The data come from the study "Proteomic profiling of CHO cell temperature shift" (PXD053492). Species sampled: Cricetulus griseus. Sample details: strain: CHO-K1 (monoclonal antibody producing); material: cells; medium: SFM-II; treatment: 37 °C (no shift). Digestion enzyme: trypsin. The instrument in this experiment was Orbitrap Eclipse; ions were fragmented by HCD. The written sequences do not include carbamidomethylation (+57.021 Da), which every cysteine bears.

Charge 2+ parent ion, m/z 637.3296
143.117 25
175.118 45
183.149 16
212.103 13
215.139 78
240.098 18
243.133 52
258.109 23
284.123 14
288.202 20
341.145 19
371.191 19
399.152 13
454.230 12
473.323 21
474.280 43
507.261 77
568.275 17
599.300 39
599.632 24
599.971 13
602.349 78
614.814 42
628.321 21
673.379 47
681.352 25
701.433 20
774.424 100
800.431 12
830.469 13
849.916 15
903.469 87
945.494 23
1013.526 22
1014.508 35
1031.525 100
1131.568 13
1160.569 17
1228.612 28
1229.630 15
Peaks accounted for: 175.12 -> y1, 288.20 -> y2, 474.28 -> y3, 673.38 -> y5, 774.42 -> y6, 903.47 -> y7, 1031.53 -> y8, 1160.57 -> y9, 243.13 -> b2, 371.19 -> b3, 1014.51 -> y8-NH3, 507.26 -> y8-H2O++, 215.14 -> a2, 628.32 -> prec-H2O++, 240.10 -> EQ-H2O internal, 258.11 -> EQ internal
Peptide: LEQETAQWLR
Match confidence: 99%
Theoretical neutral mass: 1272.6463 Da; Explained intensity: 60%; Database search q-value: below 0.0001; From protein: Phosphoglucomutase-2 (Pgm2, G3IFE7); Organism: Cricetulus griseus; Neutral mass: 1272.645 Da; Order not shown by the fragments: A6-Q7